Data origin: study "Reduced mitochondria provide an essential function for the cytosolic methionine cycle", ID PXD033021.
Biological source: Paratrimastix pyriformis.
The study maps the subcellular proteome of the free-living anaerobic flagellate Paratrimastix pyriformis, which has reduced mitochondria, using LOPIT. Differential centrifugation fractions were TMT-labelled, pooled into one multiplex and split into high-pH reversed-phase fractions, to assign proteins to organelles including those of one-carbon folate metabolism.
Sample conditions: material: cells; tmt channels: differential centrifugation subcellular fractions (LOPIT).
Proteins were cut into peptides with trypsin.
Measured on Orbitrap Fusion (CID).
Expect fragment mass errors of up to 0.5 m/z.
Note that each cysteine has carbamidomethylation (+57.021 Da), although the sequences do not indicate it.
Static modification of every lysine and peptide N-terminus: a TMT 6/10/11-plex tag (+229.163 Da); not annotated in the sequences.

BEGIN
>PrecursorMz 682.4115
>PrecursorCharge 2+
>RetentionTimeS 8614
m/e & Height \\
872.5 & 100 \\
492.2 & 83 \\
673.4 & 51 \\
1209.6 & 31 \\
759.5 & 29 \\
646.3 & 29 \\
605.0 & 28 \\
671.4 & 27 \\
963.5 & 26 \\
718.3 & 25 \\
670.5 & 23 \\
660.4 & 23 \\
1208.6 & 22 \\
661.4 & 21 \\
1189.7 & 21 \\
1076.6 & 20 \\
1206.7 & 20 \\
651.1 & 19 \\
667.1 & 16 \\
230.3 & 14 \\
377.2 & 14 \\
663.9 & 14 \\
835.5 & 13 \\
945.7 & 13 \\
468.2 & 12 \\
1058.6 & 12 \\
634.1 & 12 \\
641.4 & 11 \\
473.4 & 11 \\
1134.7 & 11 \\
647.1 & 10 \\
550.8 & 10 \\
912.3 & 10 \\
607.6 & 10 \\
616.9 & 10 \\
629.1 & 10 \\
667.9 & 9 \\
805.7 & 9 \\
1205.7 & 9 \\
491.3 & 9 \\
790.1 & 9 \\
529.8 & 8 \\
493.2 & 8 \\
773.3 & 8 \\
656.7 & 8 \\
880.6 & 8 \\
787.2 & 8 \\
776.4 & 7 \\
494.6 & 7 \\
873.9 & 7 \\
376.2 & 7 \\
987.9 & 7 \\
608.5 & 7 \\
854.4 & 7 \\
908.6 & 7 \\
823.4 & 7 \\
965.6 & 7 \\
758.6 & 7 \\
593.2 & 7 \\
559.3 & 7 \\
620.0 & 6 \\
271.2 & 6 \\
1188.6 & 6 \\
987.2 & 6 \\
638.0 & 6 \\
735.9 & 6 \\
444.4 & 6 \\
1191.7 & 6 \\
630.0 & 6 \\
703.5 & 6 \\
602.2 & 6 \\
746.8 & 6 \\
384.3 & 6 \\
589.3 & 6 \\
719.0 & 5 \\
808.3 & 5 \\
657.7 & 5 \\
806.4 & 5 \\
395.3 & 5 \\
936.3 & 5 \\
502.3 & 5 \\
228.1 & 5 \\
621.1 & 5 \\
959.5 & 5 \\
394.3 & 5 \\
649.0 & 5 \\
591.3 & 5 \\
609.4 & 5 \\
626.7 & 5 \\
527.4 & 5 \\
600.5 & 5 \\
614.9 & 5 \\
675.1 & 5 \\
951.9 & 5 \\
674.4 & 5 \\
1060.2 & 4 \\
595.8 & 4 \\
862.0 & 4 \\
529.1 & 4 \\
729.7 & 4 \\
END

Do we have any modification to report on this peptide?
None to report.

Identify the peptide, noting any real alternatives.
FDLLSGTLLR, probability 99%

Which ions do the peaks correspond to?
377.2: b1; 384.3: y3-NH3; 492.2: b2; 493.2: b2 13C; 502.3: y4; 559.3: y5; 646.3: y6; 647.1: y6 13C; 673.4: prec-H2O^2; 718.3: b4; 759.5: y7; 872.5: y8; 963.5: b7; 1058.6: b8-H2O; 1076.6: b8; 1189.7: b9